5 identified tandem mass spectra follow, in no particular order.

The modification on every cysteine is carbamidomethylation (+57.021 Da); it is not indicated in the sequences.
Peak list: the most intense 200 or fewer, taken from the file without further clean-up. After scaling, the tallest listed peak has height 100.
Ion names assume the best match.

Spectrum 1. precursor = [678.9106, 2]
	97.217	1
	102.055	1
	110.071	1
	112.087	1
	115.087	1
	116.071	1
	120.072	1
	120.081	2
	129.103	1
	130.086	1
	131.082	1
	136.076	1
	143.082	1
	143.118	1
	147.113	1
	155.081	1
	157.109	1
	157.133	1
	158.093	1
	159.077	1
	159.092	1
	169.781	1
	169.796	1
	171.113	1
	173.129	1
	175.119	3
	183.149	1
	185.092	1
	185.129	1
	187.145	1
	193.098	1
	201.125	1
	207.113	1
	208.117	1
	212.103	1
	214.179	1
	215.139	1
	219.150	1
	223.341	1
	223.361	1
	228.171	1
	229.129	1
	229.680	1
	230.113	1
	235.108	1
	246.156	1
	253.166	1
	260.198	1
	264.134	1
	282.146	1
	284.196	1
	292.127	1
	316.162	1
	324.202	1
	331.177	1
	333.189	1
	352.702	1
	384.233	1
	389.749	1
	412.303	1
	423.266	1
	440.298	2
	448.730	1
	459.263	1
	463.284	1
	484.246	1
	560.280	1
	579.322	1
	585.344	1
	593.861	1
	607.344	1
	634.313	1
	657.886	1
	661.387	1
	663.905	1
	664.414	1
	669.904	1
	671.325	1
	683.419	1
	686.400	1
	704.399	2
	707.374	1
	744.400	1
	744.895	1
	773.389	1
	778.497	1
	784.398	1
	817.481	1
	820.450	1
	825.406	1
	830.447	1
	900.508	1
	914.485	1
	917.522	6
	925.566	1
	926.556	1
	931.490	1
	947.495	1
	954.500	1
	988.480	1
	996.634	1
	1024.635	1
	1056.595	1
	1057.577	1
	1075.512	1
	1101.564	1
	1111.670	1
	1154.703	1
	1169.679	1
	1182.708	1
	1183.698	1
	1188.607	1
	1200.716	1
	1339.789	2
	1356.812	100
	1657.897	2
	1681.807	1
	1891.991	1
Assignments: y(1) (175.119); y(2) (246.156); y(3) (333.189); y(5) (579.322); y(6) (707.374); y(8) (917.522); y(8)(2+) (459.263); y(10)(2+) (593.861); b(2) (171.113); b(3) (284.196); b(4) (440.298); b(7) (778.497); b(7)(2+) (389.749); b(8) (925.566); b(8)(2+) (463.284); b(9) (1024.635); b(10) (1111.670); b(11) (1182.708); y(1)-H2O (157.109); y(1)-NH3 (158.093); y(2)-NH3 (229.129); y(3)-NH3 (316.162); y(8)-NH3 (900.508); y(9)-NH3 (1056.595); y(10)-NH3 (1169.679); y(10)-NH3(2+) (585.344); b(4)-NH3 (423.266); a(2) (143.118); a(4) (412.303); a(9) (996.634); a(11) (1154.703); precursor-H2O(2+) (669.904); precursor (1356.812); immonium R-NH3 (112.087); immonium F (120.081)
Candidate: VALRPLQFVSAR (confidence 90%)
Modifications: none | Protein match: 40S ribosomal protein S7 (BJF96_g3315, A0A2J8D313) | Observed mass: 1355.807 Da

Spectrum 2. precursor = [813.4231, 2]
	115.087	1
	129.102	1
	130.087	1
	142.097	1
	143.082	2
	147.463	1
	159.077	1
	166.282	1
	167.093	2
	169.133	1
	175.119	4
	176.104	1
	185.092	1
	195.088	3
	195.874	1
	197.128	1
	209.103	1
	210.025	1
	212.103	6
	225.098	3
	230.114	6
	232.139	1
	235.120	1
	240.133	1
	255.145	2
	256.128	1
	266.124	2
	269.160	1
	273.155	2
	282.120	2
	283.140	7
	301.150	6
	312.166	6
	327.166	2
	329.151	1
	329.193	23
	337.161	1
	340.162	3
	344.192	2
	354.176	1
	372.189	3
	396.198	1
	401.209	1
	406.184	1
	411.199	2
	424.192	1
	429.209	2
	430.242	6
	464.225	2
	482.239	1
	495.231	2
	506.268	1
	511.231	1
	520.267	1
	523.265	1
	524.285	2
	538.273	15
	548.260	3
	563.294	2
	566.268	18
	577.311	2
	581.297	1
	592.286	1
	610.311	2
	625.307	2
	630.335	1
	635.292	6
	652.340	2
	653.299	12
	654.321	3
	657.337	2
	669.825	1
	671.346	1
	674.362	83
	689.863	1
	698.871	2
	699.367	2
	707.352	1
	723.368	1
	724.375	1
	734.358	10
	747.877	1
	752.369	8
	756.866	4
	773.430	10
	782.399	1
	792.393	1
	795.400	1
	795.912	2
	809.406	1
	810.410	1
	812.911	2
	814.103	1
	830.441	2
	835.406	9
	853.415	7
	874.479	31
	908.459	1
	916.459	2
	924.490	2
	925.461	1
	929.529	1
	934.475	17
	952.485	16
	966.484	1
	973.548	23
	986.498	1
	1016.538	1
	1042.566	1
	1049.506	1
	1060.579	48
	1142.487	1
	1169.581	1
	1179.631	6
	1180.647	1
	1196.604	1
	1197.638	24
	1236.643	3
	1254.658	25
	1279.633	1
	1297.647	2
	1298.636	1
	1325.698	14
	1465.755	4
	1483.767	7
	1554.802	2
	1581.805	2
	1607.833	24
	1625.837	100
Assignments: y(1) (175.119); y(2) (232.139); y(3) (329.193); y(4) (430.242); y(5) (577.311); y(6) (674.362); y(7) (773.430); y(8) (874.479); y(9) (973.548); y(10) (1060.579); y(11) (1197.638); y(12) (1254.658); y(13) (1325.698); y(14)(2+) (698.871); y(15) (1483.767); y(16) (1554.802); b(2) (143.082); b(3) (230.114); b(4) (301.150); b(5) (372.189); b(6) (429.209); b(7) (566.268); b(8) (653.299); b(9) (752.369); b(10) (853.415); b(11) (952.485); b(13) (1196.604); b(14) (1297.647); y(3)-NH3 (312.166); y(6)-NH3 (657.337); y(10)-H2O (1042.566); y(11)-H2O (1179.631); y(12)-H2O (1236.643); y(14)-H2O(2+) (689.863); y(15)-H2O (1465.755); b(3)-H2O (212.103); b(4)-H2O (283.140); b(5)-H2O (354.176); b(6)-H2O (411.199); b(7)-H2O (548.260); b(8)-H2O (635.292); b(9)-H2O (734.358); b(10)-H2O (835.406); b(11)-H2O (934.475); b(14)-H2O (1279.633); a(2) (115.087); a(4) (273.155); a(5) (344.192); a(7) (538.273); a(8) (625.307); a(9) (724.375); a(11) (924.490); precursor (1625.837); internal AS (159.077); internal GH-CO (167.093); internal VP-CO (169.133); internal GH (195.088); internal VP (197.128); internal HS (225.098); internal TPG (256.128); internal AGH (266.124); internal GHS (282.120); internal AAGH (337.161); y(14)(2+) isotope (699.367)
Candidate: AASAAGHSVTVPFTPGR (confidence 99%)
Modifications: none | Protein match: Catalase-peroxidase (katG, A0A2J8CR15) | Observed mass: 1624.832 Da

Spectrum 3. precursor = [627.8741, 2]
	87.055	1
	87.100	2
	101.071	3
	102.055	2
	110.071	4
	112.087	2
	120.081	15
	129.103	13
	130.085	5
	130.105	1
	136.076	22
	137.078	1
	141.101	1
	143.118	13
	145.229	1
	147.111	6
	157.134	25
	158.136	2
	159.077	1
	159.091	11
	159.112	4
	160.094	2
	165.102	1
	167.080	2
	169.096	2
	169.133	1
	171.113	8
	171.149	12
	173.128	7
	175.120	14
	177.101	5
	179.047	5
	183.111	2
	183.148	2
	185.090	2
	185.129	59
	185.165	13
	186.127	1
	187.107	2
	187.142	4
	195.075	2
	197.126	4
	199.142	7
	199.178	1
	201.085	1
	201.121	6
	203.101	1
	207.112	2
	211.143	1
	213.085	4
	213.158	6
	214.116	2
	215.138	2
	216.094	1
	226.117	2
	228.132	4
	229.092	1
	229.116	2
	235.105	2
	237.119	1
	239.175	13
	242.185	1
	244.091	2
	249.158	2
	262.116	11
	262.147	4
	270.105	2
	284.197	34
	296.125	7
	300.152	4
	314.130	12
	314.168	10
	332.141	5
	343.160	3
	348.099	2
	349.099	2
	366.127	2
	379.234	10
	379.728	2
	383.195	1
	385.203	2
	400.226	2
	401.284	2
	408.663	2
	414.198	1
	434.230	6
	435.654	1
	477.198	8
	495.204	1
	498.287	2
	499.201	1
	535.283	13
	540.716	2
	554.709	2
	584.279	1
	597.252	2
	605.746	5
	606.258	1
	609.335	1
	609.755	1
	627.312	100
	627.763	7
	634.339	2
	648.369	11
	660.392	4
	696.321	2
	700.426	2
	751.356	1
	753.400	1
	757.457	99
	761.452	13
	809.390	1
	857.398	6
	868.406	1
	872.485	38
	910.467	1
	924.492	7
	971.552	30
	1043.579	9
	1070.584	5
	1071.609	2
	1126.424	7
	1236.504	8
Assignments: y(1) (175.120); y(3) (401.284); y(6) (660.392); y(7) (757.457); y(7)(2+) (379.234); y(8) (872.485); y(9) (971.552); b(2) (185.129); b(3) (284.197); b(5) (498.287); b(8) (753.400); a(2) (157.134); internal AV-CO (143.118); internal SA (159.077); internal PS-H2O (167.080); internal AV (171.113); internal VV-CO (171.149); internal PS (185.090); internal TI-CO (187.142); internal VV (199.142); internal DP (213.085); internal TI (215.138); immonium R-NH3 (112.087); a(2) isotope (158.136)
Candidate: LAVVDPSATILR (confidence 99%)
Modifications: none | Protein match: Putative glutathione-dependent formaldehyde-activating enzyme (BJF96_g5128, A0A2J8C3D7) | Observed mass: 1253.734 Da

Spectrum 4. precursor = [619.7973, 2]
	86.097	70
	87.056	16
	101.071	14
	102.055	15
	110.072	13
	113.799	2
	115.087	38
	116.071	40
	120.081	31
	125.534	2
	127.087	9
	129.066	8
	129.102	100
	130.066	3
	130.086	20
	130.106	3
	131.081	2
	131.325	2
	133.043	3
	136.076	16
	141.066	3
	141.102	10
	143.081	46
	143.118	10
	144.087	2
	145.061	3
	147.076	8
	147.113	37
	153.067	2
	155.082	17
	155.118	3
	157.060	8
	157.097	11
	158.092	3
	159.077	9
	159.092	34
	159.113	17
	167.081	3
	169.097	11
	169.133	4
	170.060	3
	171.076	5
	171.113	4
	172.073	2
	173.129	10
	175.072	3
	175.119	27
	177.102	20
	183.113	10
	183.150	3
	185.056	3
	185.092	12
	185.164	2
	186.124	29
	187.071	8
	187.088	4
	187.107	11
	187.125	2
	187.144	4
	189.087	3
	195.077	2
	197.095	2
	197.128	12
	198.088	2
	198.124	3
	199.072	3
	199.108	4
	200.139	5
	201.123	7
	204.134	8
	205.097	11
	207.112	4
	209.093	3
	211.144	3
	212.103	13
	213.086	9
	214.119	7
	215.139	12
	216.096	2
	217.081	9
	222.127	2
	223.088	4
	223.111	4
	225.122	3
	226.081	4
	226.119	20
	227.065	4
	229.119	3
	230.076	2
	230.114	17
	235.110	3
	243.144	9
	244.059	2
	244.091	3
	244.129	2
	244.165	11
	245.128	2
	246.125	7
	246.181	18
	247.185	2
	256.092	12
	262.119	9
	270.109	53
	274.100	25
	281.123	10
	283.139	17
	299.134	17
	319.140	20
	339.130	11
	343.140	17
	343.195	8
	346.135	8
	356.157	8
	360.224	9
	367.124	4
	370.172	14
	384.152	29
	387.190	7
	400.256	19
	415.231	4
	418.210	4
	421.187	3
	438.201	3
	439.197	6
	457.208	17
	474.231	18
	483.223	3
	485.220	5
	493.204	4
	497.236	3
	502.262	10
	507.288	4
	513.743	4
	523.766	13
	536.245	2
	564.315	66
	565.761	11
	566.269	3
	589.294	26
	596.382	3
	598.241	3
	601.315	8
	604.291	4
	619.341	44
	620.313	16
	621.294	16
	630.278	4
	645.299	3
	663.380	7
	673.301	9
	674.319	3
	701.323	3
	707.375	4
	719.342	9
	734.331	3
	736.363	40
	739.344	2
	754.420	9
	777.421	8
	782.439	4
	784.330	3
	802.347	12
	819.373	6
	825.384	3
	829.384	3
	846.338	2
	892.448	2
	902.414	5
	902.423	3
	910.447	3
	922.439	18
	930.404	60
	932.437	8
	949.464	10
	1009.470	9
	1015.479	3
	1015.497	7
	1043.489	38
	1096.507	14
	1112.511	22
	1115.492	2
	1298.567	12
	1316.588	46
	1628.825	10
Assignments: y(1) (116.071); y(2) (244.165); y(4) (415.231); y(5) (502.262); y(6) (589.294); y(7) (736.363); y(8) (922.439); y(9) (1009.470); y(10) (1096.507); b(2) (143.081); b(3) (230.114); y(7)-NH3 (719.342); b(3)-H2O (212.103); b(4)-H2O (299.134); b(5)-H2O (485.220); a(2) (115.087); internal SSGN (346.135); internal SWF (421.187); immonium N (87.056); immonium F (120.081); immonium W (159.092); b(2) isotope (144.087)
Candidate: AASSWFSSGNKP (confidence 90%)
Modifications: none | Observed mass: 1237.580 Da

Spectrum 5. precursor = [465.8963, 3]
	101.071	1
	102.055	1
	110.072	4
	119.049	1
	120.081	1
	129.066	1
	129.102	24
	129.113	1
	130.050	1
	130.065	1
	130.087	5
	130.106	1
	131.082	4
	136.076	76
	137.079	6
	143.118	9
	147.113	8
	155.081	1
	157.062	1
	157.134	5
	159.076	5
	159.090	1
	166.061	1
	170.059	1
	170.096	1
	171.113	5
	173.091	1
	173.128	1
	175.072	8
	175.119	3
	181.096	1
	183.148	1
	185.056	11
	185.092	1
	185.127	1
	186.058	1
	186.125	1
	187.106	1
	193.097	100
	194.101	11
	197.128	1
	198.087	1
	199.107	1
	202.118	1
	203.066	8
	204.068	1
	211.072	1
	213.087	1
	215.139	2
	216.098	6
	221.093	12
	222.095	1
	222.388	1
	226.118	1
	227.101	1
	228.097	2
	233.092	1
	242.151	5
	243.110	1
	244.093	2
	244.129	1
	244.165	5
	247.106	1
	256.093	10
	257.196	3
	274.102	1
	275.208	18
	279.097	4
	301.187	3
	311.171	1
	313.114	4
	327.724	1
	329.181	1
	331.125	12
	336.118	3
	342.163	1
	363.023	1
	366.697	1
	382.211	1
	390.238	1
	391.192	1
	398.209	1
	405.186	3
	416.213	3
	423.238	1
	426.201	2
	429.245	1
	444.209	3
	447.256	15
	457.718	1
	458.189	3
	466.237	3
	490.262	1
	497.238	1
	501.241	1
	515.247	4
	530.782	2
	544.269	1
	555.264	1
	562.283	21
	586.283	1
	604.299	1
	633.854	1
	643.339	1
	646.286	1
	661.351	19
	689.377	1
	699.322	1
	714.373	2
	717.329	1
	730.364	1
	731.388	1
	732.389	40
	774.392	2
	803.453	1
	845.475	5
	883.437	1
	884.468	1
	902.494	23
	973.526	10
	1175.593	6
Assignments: y(1) (147.113); y(2) (275.208); y(3) (390.238); y(4) (447.256); y(5) (562.283); y(6) (661.351); y(7) (732.389); y(7)(2+) (366.697); y(8) (845.475); y(8)(2+) (423.238); y(9) (902.494); y(10) (973.526); y(11)(2+) (530.782); y(12) (1175.593); b(2) (221.093); b(3) (336.118); y(1)-H2O (129.102); y(1)-NH3 (130.087); y(2)-H2O (257.196); y(3)-NH3(2+) (187.106); y(4)-H2O (429.245); y(5)-H2O (544.269); y(6)-H2O (643.339); y(7)-H2O (714.373); b(7)-H2O (646.286); b(8)-H2O (717.329); a(2) (193.097); internal AG-CO (101.071); internal AG (129.066); internal SA-CO (131.082); internal GL-CO (143.118); internal LA-CO (157.134); internal SA (159.076); internal GL (171.113); internal DS-CO (175.072); internal DS-H2O (185.056); internal LA (185.127); internal SAG-H2O (198.087); internal DS (203.066); internal SAG (216.098); internal AGL (242.151); internal DK (244.129); internal DSA-H2O (256.093); internal DSA (274.102); internal YD (279.097); internal SAGL (329.181); internal DSAG (331.125); immonium Y (136.076); immonium Y isotope (137.079); internal DS-H2O isotope (186.058); a(2) isotope (194.101); internal DS isotope (204.068); b(2) isotope (222.095)
Candidate: GYDSAGLAVDGDKK (confidence 99%)
Modifications: none | Protein match: glutamine--fructose-6-phosphate transaminase (isomerizing) (BJF96_g2145, A0A2J8DGY3) | Observed mass: 1394.667 Da

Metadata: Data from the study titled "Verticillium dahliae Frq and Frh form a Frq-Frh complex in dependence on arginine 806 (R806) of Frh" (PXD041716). Sample species: Verticillium dahliae JR2. The protease here was trypsin. The peptides were measured on Q Exactive HF. Fragment m/z values are singly charged equivalents where a charge could be assigned, and as recorded otherwise.